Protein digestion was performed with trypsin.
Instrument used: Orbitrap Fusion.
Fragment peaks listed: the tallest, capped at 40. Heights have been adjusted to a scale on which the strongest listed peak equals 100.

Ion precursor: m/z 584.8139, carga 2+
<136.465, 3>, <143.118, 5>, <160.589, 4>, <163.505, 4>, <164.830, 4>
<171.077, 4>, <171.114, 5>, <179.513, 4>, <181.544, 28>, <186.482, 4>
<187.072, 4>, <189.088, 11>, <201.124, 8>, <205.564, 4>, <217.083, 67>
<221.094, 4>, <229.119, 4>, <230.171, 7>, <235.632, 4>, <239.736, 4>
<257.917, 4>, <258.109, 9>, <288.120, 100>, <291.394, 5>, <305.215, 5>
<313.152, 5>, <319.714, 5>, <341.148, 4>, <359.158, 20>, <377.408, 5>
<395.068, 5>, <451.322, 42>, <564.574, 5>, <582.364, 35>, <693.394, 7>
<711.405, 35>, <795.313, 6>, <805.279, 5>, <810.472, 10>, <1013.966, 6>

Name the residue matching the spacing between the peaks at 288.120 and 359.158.
The spacing comes out at 71.038. That corresponds to alanine (A), residue mass 71.037.

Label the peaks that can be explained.
b3 = 288.120; b2 = 217.083; y1 = 451.322; y3 = 711.405; y2 = 582.364; b4 = 359.158; a2 = 189.088; y4 = 810.472; int DAA = 258.109; int VE-CO = 201.124; y3-H2O = 693.394; intact tag = 305.215; int AV = 171.114; int AV-CO = 143.118; b4-H2O = 341.148; int VE = 229.119; int DA = 187.072

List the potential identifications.
1) TDAAVEMK(+304.21) (99%)

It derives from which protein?
Drebrin (Dbn1, Q9QXS6), residues 166 to 173.